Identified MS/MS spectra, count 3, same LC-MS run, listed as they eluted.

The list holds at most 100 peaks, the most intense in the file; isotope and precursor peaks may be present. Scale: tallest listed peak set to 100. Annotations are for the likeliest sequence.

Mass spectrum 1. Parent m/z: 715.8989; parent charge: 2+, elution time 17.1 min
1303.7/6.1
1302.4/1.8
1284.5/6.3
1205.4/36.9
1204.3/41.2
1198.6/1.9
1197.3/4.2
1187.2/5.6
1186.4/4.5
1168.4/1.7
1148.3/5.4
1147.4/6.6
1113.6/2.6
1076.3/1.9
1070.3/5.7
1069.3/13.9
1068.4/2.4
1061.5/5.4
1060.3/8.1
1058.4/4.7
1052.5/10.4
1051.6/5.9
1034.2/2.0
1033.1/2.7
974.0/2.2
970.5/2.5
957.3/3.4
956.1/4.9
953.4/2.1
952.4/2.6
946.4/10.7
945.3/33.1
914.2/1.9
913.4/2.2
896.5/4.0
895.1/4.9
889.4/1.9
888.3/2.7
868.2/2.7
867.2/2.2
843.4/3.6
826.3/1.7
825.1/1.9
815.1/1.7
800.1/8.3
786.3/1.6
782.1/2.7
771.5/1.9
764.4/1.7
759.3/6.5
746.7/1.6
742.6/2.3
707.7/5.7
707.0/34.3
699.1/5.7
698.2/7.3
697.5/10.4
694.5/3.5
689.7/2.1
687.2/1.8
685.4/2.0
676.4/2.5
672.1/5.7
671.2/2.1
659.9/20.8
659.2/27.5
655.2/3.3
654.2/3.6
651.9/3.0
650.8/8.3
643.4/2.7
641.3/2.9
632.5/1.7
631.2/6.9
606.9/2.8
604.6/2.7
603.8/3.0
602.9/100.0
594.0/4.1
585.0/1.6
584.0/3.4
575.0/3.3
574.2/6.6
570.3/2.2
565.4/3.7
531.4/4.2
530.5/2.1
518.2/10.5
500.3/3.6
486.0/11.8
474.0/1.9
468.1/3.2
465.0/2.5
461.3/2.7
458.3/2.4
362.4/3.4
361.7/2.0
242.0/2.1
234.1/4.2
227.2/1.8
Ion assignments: 518.2 y5; 631.2 y6 +L; 759.3 y7 +Q; 888.3 y8 +E; 945.3 y9 +G; 1060.3 y10 +D; 1147.4 y11 +S; 1204.3 y12 +G; 602.9 y12(2+); 659.2 y13(2+) +I; 486.0 b5; 672.1 b7 +GE; 800.1 b8 +Q; 1069.3 b11 +LGV; 1284.5 b13 +KS; 1186.4 y12-H2O; 468.1 b5-H2O; 782.1 b8-H2O; 707.0 prec-H2O(2+); 889.4 y8 isotope; 946.4 y9 isotope; 1070.3 b11 isotope; 1148.3 y11 isotope; 1205.4 y12 isotope
Match: IIGSDGEQLGVKSK
Assignment confidence: secure, 99%

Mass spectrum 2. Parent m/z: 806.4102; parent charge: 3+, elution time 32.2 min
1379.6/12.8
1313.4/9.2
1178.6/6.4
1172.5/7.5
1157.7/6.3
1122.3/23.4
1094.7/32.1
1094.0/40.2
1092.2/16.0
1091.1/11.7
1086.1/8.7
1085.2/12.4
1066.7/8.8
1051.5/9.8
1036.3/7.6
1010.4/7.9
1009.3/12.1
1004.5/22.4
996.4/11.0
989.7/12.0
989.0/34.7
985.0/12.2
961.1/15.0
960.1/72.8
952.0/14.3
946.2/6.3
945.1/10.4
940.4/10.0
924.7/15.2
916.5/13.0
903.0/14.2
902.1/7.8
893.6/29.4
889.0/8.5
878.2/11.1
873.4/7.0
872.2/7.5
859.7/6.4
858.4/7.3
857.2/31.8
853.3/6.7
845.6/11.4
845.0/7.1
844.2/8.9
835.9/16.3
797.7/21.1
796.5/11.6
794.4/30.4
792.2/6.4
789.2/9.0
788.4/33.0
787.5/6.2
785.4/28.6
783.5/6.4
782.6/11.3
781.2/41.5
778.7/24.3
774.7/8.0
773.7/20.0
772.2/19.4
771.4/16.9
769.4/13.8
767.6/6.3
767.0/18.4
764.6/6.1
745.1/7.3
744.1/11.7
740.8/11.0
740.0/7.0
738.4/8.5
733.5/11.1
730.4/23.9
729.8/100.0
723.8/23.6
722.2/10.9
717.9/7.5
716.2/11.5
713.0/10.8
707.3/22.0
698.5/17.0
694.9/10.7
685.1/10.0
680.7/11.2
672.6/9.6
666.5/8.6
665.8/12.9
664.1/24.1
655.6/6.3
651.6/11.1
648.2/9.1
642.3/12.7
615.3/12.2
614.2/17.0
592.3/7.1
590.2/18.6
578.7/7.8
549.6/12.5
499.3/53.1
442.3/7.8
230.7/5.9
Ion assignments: 442.3 y4; 499.3 y5 +G; 614.2 y6 +D; 857.2 y9 +GSV; 1004.5 y10 +F; 989.0 y19(2+); 1094.0 y21(2+) +PL; 729.8 y21(3+); 1009.3 b9; 664.1 b12(2+) +STE; 707.3 b13(2+) +S; 781.2 b14(2+) +F; 960.1 b18(2+); 1122.3 b22(2+); 698.5 b13-H2O(2+); 893.6 b17-H2O(2+); 858.4 y9 isotope; 1010.4 b9 isotope
Match: TEPLKGFVHSTESFGSVDGPGIR
Assignment confidence: secure, 99%

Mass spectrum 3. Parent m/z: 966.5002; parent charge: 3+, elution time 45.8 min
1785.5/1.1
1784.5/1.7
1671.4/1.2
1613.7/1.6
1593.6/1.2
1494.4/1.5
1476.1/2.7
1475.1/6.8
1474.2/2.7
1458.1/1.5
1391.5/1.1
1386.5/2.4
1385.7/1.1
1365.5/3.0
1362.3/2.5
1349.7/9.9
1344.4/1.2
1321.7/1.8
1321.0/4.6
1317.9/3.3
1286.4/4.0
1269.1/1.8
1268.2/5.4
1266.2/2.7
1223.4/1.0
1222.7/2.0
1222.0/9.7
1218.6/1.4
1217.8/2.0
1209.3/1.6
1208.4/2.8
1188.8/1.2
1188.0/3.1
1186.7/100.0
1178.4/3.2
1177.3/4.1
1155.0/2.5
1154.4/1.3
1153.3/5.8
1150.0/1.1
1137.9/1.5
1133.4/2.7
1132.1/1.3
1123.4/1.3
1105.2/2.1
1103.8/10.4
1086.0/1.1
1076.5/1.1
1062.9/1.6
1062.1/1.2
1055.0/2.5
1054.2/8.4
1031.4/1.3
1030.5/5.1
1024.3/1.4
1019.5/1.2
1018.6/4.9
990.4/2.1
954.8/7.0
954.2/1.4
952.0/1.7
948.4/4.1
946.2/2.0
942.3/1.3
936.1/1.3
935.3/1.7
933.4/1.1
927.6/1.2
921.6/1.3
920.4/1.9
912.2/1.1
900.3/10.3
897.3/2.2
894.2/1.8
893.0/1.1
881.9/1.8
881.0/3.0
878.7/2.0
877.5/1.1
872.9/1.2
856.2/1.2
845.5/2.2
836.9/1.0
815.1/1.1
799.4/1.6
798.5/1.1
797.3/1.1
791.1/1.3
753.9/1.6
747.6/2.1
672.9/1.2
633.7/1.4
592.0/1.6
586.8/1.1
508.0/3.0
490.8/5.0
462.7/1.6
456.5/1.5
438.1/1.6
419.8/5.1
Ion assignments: 845.5 y7; 1286.4 y10 +YYD; 1030.5 y17(2+); 1186.7 y20(2+) +PSQ; 1222.0 y21(2+) +A; 1349.7 y24(2+) +GPT; 900.3 y24(3+); 990.4 b11-H2O
Match: QAGPTAPSQGLYLVEVYYDEEKLRNG
Assignment confidence: probable, 90%

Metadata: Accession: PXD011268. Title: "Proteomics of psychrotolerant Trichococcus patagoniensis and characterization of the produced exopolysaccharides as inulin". Sample source (organism): Trichococcus patagoniensis. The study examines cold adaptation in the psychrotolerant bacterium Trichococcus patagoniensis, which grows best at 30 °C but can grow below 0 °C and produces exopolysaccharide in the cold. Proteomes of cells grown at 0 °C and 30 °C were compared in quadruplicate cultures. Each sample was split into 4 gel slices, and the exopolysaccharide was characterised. Experimental condition: strain: DSM 18806T; material: cells; treatment: growth at 0 °C; extract: French press lysate, in-gel tryptic digest; fraction: gel slice d. The sample was digested using trypsin. How were the spectra acquired? On LTQ Orbitrap, using CID. Fragment m/z values are accurate only to about 0.5.